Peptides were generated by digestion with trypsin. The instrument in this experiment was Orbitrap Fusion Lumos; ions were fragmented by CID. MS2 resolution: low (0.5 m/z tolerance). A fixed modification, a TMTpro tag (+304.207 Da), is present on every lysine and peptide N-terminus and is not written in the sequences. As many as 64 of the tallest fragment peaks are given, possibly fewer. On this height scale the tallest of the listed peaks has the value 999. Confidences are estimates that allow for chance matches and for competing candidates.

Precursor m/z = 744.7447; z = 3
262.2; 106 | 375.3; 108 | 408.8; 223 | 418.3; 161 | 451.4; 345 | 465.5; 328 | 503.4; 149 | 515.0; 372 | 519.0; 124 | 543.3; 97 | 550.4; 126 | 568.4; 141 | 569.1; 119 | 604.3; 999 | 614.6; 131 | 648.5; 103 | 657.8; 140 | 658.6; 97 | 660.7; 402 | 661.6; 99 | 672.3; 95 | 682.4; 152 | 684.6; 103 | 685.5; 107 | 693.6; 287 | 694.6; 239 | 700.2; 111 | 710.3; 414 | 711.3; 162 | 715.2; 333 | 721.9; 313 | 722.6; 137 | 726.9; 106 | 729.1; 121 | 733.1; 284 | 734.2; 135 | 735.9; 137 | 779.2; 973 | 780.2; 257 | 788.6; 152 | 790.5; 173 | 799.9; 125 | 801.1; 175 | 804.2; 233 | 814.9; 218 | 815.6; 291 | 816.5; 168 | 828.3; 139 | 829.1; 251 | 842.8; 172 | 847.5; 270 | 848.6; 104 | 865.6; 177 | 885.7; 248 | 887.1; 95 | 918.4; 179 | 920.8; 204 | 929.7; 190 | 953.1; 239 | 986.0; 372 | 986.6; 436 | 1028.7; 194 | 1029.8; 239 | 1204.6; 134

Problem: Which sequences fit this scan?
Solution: IPVMALVGNDAGWTQISR, very strong, 99%

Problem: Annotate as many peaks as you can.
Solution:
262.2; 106 [y2] | 375.3; 108 [y3] | 408.8; 223 [unassigned] | 418.3; 161 [b1] | 451.4; 345 [unassigned] | 465.5; 328 [b6 2+] | 503.4; 149 [y4] | 515.0; 372 [b7 2+ or b2] | 519.0; 124 [unassigned] | 543.3; 97 [unassigned] | 550.4; 126 [unassigned] | 568.4; 141 [unassigned] | 569.1; 119 [unassigned] | 604.3; 999 [y5] | 614.6; 131 [b3] | 648.5; 103 [unassigned] | 657.8; 140 [b10 2+] | 658.6; 97 [unassigned] | 660.7; 402 [unassigned] | 661.6; 99 [unassigned] | 672.3; 95 [unassigned] | 682.4; 152 [unassigned] | 684.6; 103 [b11-H2O 2+] | 685.5; 107 [unassigned] | 693.6; 287 [b11 2+] | 694.6; 239 [unassigned] | 700.2; 111 [unassigned] | 710.3; 414 [unassigned] | 711.3; 162 [unassigned] | 715.2; 333 [unassigned] | 721.9; 313 [b12 2+] | 722.6; 137 [unassigned] | 726.9; 106 [unassigned] | 729.1; 121 [unassigned] | 733.1; 284 [unassigned] | 734.2; 135 [unassigned] | 735.9; 137 [unassigned] | 779.2; 973 [unassigned] | 780.2; 257 [unassigned] | 788.6; 152 [unassigned] | 790.5; 173 [y6] | 799.9; 125 [unassigned] | 801.1; 175 [unassigned] | 804.2; 233 [unassigned] | 814.9; 218 [b13 2+] | 815.6; 291 [unassigned] | 816.5; 168 [unassigned] | 828.3; 139 [unassigned] | 829.1; 251 [unassigned] | 842.8; 172 [unassigned] | 847.5; 270 [y7] | 848.6; 104 [y7 iso1] | 865.6; 177 [b14 2+] | 885.7; 248 [unassigned] | 887.1; 95 [unassigned] | 918.4; 179 [y8] | 920.8; 204 [unassigned] | 929.7; 190 [b6 or b15 2+] | 953.1; 239 [unassigned] | 986.0; 372 [b16 2+] | 986.6; 436 [unassigned] | 1028.7; 194 [b7] | 1029.8; 239 [b17 2+] | 1204.6; 134 [y11]

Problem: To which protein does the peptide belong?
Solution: 2-hydroxyacyl-CoA lyase 2 (ILVBL, A1L0T0), residues 539 to 556.

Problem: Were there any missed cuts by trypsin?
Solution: Missed cleavages: none.

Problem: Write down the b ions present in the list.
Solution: b1, b3, b6, b7, b10, b11, b12, b13, b14, b16 and b17.